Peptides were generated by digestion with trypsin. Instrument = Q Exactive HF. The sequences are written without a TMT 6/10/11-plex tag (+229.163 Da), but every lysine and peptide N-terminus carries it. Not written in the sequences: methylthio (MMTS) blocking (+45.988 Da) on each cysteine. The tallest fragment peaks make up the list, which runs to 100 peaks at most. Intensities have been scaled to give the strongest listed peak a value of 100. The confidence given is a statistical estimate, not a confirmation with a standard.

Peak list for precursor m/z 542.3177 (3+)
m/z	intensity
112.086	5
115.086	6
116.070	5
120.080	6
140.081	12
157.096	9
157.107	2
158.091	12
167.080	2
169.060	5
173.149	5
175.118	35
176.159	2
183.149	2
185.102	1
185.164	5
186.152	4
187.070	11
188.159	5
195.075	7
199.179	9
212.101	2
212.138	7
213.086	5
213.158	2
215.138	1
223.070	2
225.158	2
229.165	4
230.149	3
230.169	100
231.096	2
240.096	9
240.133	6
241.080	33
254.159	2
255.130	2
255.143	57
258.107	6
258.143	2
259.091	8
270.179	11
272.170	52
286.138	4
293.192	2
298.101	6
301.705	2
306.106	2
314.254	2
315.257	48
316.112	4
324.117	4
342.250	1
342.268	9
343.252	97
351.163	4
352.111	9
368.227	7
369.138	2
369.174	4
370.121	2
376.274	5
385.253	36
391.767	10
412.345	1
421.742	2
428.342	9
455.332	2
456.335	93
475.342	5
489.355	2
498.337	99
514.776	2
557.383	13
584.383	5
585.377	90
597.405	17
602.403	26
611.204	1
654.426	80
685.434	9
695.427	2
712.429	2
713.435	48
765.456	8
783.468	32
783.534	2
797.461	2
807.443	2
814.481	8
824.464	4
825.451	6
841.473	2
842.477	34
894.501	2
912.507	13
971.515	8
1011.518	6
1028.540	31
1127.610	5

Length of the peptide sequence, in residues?
It has 12 residues.

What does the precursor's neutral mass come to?
Using (m/z − 1.00728) × 3, the mass is 1623.931 Da.

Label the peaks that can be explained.
175.118 is y1+ +R | 272.170 is y2+ +P | 385.253 is y3+ +L | 498.337 is y4+ +L | 597.405 is y5+ +V | 654.426 is y6+ +G | 783.468 is y7+ +E | 912.507 is y8+ +E | 343.252 is b1+ +I | 456.335 is b2+ +L | 585.377 is b3+ +E | 713.435 is b4+ +Q | 842.477 is b5+ +E | 971.515 is b6+ +E | 1028.540 is b7+ +G | 1127.610 is b8+ +V | 157.107 is y1-H2O+ | 158.091 is y1-NH3+ | 254.159 is y2-H2O+ | 255.143 is y2-NH3+ | 368.227 is y3-NH3+ | 765.456 is y7-H2O+ | 894.501 is y8-H2O+ | 695.427 is b4-H2O+ | 824.464 is b5-H2O+ | 825.451 is b5-NH3+ | 1011.518 is b7-NH3+ | 315.257 is a1+ | 428.342 is a2+ | 557.383 is a3+ | 814.481 is a5+ | 157.096 is internal-GV | 169.060 is internal-EG-H2O | 185.164 is internal-VL-CO | 187.070 is internal-EG | 213.158 is internal-VL | 231.096 is internal-EE-CO | 240.096 is internal-EQ-H2O | 241.080 is internal-EE-H2O | 258.107 is internal-EQ | 259.091 is internal-EE | 270.179 is internal-GVL | 286.138 is internal-EGV | 298.101 is internal-EEG-H2O | 316.112 is internal-EEG | 112.086 is R-NH3 immonium | 230.169 is cleaved tag

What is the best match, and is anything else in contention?
ILEQEEGVLLPR - 99%

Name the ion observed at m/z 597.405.
At m/z 597.405 the ion is y5+, which denotes the last 5 residues (VLLPR), charge 1+.

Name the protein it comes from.
5-oxoprolinase (Oplah, P97608, Rattus norvegicus), residues 54 to 65.